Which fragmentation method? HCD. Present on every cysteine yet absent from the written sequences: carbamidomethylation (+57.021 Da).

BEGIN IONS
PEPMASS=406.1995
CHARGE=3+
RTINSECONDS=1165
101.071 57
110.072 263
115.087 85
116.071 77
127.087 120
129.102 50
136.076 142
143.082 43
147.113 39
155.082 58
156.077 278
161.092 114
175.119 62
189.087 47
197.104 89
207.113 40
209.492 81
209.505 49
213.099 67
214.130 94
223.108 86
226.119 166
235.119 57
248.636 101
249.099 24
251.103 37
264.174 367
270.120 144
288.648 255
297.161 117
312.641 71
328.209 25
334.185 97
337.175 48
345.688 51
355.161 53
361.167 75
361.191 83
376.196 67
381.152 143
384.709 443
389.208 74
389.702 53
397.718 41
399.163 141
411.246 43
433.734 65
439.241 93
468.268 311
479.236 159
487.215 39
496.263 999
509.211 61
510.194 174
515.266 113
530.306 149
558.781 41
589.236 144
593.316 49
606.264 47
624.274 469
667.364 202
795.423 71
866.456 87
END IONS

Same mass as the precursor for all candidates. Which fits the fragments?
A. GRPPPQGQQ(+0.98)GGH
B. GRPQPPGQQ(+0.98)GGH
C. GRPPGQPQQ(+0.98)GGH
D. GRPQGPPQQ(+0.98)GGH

Chosen: D (GRPQGPPQQ(+0.98)GGH). The matched b and y ions number 6 for A, 7 for B, 10 for C and 14 for D.

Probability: 0.98
Ions assigned: y1 +H 156.077, y2 +G 213.099, y3 +G 270.120, y4 +Q(+0.98) 399.163, y6 +PQ 624.274, y6 2+ 312.641, y7 2+ +P 361.167, b2 +GR 214.130, b4 +PQ 439.241, b5 +G 496.263, b5 2+ 248.636, b6 +P 593.316, b6 2+ 297.161, b7 2+ +P 345.688, y4-H2O 381.152, y5-NH3 510.194, b2-NH3 197.104, b5-NH3 479.236, b6-NH3 2+ 288.648, b7-NH3 2+ 337.175, a4 411.246, a5 468.268, int GP-CO 127.087, int GP 155.082, int PQ 226.119, int PQQ(+0.98) 355.161, imm(Q) 101.071, imm(H) 110.072